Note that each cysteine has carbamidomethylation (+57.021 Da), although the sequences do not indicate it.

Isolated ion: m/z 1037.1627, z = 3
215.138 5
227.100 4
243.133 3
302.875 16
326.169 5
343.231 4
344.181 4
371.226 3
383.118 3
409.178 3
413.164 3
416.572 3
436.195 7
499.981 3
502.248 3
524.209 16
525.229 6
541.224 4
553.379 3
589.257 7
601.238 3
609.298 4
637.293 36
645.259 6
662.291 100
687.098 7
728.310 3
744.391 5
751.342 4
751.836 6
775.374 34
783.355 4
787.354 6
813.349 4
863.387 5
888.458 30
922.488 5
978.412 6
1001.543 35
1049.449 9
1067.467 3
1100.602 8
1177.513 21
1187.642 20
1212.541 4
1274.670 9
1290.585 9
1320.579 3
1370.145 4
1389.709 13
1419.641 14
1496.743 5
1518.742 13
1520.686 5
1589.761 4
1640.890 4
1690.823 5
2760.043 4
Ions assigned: 215.14 is int. LE-CO, 227.10 is int. PE, 243.13 is int. LE, 326.17 is int. DIP, 344.18 is int. LET, 409.18 is b4, 413.16 is int. PEDA, 436.20 is y3, 524.21 is b5, 525.23 is b10(2+), 541.22 is int. PEDAQ, 589.26 is b11(2+), 609.30 is a6, 637.29 is b6, 645.26 is y5-NH3, 662.29 is y5, 751.84 is b14-H2O(2+), 775.37 is y6, 787.35 is b15-H2O(2+), 863.39 is b8, 888.46 is y7, 978.41 is b9, 1001.54 is y8, 1049.45 is b10, 1100.60 is y9, 1177.51 is b11, 1187.64 is y10, 1274.67 is y11, 1290.59 is b12, 1389.71 is y12, 1419.64 is b13, 1518.74 is y13, 1520.69 is b14, 1589.76 is y14, 1690.82 is y15
Call: DGVHDIPEDAQLETAEN(deam)SSVIIIPECTR
ID confidence: secure
PTMs: deamidation on N17; Formula: C130H209N35O51S; Precursor mass error: +3.4 ppm; Intensity explained: 82%; Bonds covered: 20 of 27; Protein's organism: Mus musculus; Precursor neutral mass: 3108.466 Da

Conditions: The sample derives from Mus musculus. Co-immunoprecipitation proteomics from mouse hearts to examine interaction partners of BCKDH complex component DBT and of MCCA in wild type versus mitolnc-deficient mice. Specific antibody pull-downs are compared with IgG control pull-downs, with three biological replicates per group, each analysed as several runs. Digest: trypsin. The fragmentation method was HCD, and the measurements were made on Q Exactive.